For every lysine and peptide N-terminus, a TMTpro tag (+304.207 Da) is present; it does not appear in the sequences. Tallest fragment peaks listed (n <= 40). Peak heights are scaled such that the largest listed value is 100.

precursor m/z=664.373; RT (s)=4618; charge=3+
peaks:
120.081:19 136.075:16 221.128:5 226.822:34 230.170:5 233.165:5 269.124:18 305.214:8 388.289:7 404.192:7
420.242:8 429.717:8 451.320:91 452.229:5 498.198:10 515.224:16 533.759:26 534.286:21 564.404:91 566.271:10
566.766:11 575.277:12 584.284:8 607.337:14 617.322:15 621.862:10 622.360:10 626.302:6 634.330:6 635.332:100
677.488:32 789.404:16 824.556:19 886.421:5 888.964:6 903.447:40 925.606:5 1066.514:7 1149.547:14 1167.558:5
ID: N[Deamidated]NTPGNYTFILK
ID confidence: good
Monoisotopic mass: 1990.1021 Da | Bond coverage: 10 of 11 | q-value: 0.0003 | Residues the ladder does not order: P4-G5
Assigned peaks:
imm. F 120.081
imm. Y 136.075
internal PGN 269.124
tag ion 305.214
b1 420.242
y1 451.320
b2 534.286
y2 564.404
a3 607.337
b3-H2O 617.322
y8-NH3 2+ 621.862
y8-NH3 2+ 13C 622.360
b3 635.332
y3 677.488
b5 789.404
y4 824.556
b6-NH3 886.421
b6 903.447
y5 925.606
b7 1066.514
b8-H2O 1149.547
b8 1167.558

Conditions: The digesting enzyme was trypsin. For these measurements the instrument was Orbitrap Fusion Lumos.